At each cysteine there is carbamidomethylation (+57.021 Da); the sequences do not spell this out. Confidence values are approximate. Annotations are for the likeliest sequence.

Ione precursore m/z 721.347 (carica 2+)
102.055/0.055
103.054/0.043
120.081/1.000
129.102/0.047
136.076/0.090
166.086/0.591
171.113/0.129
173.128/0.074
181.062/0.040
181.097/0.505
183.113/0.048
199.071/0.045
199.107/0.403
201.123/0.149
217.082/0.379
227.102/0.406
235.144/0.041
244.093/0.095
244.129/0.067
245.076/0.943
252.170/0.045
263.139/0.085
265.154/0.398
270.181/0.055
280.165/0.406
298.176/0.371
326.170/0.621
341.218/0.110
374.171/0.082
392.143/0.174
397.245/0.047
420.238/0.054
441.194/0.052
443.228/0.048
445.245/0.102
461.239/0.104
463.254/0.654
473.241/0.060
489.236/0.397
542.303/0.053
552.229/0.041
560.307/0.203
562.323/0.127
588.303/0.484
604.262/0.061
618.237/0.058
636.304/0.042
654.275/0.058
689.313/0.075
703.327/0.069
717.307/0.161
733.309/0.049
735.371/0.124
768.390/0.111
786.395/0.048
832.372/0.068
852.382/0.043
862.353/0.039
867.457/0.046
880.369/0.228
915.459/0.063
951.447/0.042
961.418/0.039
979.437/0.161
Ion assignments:
166.086	y1 +F
265.154	y2 +V
463.254	y4 +PT
562.323	y5 +V
245.076	b2 +DE
392.143	b3 +F
618.237	b5 +PE
717.307	b6 +V
880.369	b7 +Y
979.437	b8 +V
445.245	y4-18
862.353	b7-18
217.082	a2
689.313	a6
951.447	a8
171.113	internal PT-28
173.128	internal TV-28
181.097	internal PT-18
183.113	internal TV-18
199.107	internal PT
201.123	internal TV
227.102	internal PE
235.144	internal VY-28
263.139	internal VY
280.165	internal VPT-18
298.176	internal VPT
326.170	internal PEV
374.171	internal EFP
397.245	internal VPTV
461.239	internal YVPT
473.241	internal FPEV
489.236	internal PEVY
588.303	internal PEVYV
102.055	immonium E
120.081	immonium F
136.076	immonium Y
What it could be:
1) DEFPEVYVPTVF (confidence 0.99)
Theoretical neutral mass: 1440.6813 Da
Species: Homo sapiens
Cleavage: one end was not made by the enzyme

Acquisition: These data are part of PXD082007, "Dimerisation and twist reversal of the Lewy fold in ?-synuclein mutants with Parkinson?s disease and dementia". Source organism: Homo sapiens. Sample details: material: brain; extract: sarkosyl-insoluble fraction; method: label-free LC-MS/MS, Q Exactive Plus. Digestion protease: trypsin. Fragmentation method: HCD.